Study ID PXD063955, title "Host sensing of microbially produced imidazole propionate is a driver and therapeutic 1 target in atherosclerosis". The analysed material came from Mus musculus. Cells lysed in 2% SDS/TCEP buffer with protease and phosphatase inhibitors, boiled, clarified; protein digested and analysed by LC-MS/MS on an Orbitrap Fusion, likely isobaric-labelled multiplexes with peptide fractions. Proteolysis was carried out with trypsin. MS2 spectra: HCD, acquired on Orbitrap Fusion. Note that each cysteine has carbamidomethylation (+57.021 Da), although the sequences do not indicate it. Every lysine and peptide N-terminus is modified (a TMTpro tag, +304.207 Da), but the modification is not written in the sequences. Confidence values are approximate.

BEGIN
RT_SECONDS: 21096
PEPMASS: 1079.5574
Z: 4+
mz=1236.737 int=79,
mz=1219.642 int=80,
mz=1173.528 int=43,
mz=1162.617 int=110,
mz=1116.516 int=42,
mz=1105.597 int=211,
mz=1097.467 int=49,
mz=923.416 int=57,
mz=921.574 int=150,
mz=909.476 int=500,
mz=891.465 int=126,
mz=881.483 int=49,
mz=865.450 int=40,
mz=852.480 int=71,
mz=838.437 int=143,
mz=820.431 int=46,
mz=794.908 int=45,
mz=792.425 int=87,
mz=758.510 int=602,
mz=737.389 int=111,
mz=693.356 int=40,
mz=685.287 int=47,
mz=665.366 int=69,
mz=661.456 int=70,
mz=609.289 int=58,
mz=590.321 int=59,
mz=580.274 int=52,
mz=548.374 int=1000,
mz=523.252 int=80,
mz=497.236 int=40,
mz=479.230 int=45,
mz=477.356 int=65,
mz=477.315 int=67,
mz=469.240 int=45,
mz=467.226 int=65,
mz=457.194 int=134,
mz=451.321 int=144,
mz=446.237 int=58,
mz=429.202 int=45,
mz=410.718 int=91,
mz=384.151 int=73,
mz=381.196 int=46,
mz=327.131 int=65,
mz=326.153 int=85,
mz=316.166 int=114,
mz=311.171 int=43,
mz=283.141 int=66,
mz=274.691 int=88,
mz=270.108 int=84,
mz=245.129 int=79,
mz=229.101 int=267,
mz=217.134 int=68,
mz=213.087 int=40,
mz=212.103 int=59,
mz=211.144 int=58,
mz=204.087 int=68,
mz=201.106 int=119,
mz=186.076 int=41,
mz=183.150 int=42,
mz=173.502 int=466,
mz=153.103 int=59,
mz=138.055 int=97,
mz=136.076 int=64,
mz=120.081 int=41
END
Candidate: GGGGGFTAPVGGPDGIVPMPMPMPMPSPNAPFAYPLPK
Conf.: probable
Modified residues: only the fixed ones
Molecular formula: C186[13C]14H306N42[15N]4O51S4
Precursor mass error: +0.1 ppm
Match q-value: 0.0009
Protein match: IST1 homolog (Ist1, Q9CX00)
Residues: 212-249
Species: Mus musculus
Stretches of unproven order: G1-G5, P9-V10, P13-A30, P31-A33
Fragment assignments:
451.32: y(1)
548.37: y(2)
274.69: y(2)++
661.46: y(3)
758.51: y(4)
921.57: y(5)
1236.74: y(8)
590.32: b(5)
737.39: b(6)
838.44: b(7)
909.48: b(8)
1105.60: b(10)
1162.62: b(11)
1219.64: b(12)
820.43: b(7)-H2O
891.47: b(8)-H2O
881.48: a(8)
183.15: int(PL-CO)
201.11: int(PM-CO)
211.14: int(PL)
212.10: int(PN)
213.09: int(PD)
217.13: int(PF-CO)
229.10: int(PM)
245.13: int(PF)
270.11: int(GPD)
283.14: int(PNA)
311.17: int(PVGG)
316.17: int(APF)
326.15: int(PMP)
327.13: int(GGPD)
457.19: int(PMPM)
467.23: int(PSPNA)
479.23: int(PFAY)
523.25: int(PVGGPD)
685.29: int(PMPMPM)
120.08: imm(F)
136.08: imm(Y)